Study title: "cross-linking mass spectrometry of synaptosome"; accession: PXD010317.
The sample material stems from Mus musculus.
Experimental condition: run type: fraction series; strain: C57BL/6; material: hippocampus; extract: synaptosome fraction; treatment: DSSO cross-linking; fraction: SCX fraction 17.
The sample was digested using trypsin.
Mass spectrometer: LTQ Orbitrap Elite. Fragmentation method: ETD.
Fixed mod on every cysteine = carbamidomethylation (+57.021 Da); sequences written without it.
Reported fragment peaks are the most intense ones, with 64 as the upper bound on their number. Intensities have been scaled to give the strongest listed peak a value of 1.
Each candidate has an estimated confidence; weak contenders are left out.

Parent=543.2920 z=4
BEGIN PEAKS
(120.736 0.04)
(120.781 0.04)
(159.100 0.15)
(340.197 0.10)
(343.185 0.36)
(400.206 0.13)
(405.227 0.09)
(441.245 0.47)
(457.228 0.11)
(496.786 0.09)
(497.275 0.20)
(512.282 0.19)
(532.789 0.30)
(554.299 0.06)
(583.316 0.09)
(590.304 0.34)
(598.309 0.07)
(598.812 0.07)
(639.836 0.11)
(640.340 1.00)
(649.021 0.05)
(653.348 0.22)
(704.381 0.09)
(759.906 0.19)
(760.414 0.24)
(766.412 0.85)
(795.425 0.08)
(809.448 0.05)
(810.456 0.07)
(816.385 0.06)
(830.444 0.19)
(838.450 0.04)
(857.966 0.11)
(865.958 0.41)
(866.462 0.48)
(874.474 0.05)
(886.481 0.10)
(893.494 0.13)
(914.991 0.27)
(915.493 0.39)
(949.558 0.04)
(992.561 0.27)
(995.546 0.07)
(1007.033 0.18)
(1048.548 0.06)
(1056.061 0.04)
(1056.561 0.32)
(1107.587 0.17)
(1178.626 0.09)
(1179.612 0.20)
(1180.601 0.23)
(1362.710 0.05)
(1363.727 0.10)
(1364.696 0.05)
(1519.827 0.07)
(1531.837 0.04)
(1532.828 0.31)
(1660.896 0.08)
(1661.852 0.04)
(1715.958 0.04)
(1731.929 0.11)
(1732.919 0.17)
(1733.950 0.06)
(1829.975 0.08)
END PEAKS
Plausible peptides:
1. QPPTAAGRPVDASPRVPGGSPR	0.99
PTMs: none; Formula: C92H152N32O29; Error: -0.6 ppm; Intensity explained: 84%; From protein: Cytoplasmic dynein 1 light intermediate chain 1 (Dync1li1, Q8R1Q8); Protein positions: 386-407; Species: Mus musculus
Matched peaks: 159.100 z1 +R; 343.185 z3 +SP; 400.206 z4 +G; 457.228 z5 +G; 653.348 z7 +VP; 809.448 z8 +R; 405.227 z8^2; 497.275 z10^2 +SP; 532.789 z11^2 +A; 590.304 z12^2 +D; 639.836 z13^2 +V; 766.412 z15^2 +RP; 830.444 z17^2 +AG; 865.958 z18^2 +A; 340.197 c3 +QPP; 441.245 c4 +T; 512.282 c5 +A; 583.316 c6 +A; 640.340 c7 +G; 893.494 c9 +RP; 992.561 c10 +V; 496.786 c10^2; 1107.587 c11 +D; 554.299 c11^2; 1178.626 c12 +A; 1362.710 c14 +SP; 759.906 c15^2 +R; 857.966 c17^2 +VP; 886.481 c18^2 +G; 914.991 c19^2 +G; 1007.033 c21^2 +SP; 810.456 z8+1; 1180.601 z12+1; 1532.828 z15+1; 1660.896 z17+1; 1731.929 z18+1; 760.414 c15^2 M+1; 866.462 z18^2 M+1; 915.493 c19^2 M+1; 1732.919 z18+1 M+1